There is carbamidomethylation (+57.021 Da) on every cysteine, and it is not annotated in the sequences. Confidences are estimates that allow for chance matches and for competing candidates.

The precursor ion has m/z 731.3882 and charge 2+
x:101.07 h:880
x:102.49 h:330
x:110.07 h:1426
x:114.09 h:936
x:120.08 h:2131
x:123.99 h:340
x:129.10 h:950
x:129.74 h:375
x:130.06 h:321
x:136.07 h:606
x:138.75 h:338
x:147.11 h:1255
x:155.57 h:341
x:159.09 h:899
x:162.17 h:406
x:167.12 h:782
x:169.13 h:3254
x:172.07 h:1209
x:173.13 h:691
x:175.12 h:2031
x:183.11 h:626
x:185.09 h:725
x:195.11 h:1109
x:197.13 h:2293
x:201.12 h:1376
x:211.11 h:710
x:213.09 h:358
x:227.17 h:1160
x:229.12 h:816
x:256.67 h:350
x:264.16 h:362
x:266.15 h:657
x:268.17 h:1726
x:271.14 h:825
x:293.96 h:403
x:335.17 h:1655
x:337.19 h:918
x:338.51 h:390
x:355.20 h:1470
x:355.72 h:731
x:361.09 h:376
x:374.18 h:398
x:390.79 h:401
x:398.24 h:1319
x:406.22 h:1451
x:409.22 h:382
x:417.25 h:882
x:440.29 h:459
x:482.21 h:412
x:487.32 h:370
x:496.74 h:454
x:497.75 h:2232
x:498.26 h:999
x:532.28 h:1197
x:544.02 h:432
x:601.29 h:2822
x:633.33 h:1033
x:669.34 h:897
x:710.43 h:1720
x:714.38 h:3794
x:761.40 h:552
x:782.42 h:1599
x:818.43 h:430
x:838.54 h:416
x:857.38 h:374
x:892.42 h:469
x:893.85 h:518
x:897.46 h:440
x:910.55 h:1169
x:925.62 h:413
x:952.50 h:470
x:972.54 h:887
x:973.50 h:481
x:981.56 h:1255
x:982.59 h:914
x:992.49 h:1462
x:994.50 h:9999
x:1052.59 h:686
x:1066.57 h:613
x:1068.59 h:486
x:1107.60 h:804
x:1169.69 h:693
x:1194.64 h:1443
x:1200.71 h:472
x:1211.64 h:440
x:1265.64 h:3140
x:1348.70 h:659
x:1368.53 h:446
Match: PVASLPDLHDIER
Certainty: confident, 99%
Modifications: none
Chemical formula: C64H104N18O21
Precursor mass error: -0.3 ppm
Bond coverage: 9 of 12
Protein match: Thyroglobulin (TG, P01266)
Protein positions: 1376-1388
Protein's organism: Homo sapiens
Observed mass: 1460.762 Da
Ion assignments: 110.07 imm H; 169.13 a2; 175.12 y1; 197.13 b2; 268.17 b3; 337.19 b4-H2O; 355.20 b4; 417.25 y3; 497.75 y8²⁺; 532.28 y4; 633.33 y11²⁺; 669.34 y5; 782.42 y6; 994.50 y8; 1107.60 y9; 1265.64 y11

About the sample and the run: Taxon: Homo sapiens. Fragmentation was carried out by HCD.